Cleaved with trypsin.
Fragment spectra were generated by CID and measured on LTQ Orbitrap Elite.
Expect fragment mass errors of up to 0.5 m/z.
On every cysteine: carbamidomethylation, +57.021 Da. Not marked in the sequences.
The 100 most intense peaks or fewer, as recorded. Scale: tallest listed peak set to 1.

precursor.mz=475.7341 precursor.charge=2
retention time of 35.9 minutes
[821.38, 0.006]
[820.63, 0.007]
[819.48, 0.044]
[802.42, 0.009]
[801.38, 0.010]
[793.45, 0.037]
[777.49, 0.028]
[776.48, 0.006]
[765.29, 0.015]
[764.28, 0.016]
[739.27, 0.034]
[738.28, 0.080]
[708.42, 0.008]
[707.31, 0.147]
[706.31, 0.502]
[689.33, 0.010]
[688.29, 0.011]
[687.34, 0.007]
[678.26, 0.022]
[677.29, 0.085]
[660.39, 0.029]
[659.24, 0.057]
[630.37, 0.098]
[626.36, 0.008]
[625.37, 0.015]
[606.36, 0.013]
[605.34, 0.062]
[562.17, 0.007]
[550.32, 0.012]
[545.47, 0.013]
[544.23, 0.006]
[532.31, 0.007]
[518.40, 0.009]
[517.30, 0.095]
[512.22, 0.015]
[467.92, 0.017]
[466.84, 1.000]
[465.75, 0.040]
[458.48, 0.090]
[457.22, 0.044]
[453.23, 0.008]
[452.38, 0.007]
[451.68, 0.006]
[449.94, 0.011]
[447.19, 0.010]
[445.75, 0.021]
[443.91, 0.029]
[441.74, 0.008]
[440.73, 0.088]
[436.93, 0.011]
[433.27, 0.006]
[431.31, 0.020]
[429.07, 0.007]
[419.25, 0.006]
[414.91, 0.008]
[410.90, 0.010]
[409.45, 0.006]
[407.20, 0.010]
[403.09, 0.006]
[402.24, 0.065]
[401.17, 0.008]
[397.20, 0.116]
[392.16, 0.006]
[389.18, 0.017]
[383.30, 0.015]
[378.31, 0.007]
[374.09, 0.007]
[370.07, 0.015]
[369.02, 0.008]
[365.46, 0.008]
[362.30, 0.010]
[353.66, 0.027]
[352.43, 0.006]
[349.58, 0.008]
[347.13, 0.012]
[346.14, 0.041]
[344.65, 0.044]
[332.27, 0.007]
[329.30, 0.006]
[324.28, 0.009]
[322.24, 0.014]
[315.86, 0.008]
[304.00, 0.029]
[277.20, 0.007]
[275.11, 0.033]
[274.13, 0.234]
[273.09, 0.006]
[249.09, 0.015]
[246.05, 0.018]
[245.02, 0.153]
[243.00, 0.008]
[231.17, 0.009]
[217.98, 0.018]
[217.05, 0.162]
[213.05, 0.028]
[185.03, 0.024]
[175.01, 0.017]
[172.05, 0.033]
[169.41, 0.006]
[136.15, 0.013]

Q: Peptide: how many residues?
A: 8 residues long.

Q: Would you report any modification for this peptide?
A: No.

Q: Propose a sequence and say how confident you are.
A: {"MLTESDVR": "confident, 99%"}

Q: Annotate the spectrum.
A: 274.13 is y2; 605.34 is y5; 706.31 is y6; 353.66 is y6^2+; 819.48 is y7; 245.02 is b2; 346.14 is b3; 677.29 is b6; 344.65 is y6-H2O^2+; 457.22 is b4-H2O; 659.24 is b6-H2O; 217.05 is a2; 466.84 is p-H2O^2+; 606.36 is y5 isotope; 660.39 is b6-H2O isotope; 678.26 is b6 isotope; 707.31 is y6 isotope; 820.63 is y7 isotope

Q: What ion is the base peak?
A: Identity of m/z 466.84: p-H2O^2+ - the whole peptide after loss of water.

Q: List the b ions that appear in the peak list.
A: b2, b3 and b6.

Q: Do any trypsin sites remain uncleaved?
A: There are none.